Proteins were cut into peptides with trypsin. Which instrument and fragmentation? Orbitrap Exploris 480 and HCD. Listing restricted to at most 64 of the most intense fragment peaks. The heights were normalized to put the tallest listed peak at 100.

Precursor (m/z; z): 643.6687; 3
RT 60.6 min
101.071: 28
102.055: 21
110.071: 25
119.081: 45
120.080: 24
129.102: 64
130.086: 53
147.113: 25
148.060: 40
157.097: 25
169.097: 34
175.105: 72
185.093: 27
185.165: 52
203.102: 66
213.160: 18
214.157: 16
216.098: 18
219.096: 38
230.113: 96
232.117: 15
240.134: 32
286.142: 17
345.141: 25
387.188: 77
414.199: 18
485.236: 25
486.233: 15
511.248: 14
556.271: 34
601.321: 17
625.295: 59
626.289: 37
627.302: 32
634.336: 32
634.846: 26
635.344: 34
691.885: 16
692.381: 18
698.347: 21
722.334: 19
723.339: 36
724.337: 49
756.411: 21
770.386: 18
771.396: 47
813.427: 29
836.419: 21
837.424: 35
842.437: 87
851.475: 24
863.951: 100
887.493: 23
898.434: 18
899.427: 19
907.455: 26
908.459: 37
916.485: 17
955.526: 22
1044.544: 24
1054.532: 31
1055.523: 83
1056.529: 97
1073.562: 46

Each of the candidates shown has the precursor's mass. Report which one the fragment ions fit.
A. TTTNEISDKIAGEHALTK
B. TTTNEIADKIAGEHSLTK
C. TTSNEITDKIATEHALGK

Choice B (TTTNEIADKIAGEHSLTK).

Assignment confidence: firm
Matched peaks:
863.951  y16^2
842.437  y8
175.105  a2
203.102  b2
129.102  y1-H2O
130.086  y1-NH3
771.396  y7
635.344  y12^2
813.427  y15^2
185.093  b2-H2O
110.071  imm(H)
147.113  y1
345.141  TNE internal
955.526  y9
756.411  y14^2
102.055  imm(E)
692.381  y13^2+i
286.142  b3-H2O
691.885  y13^2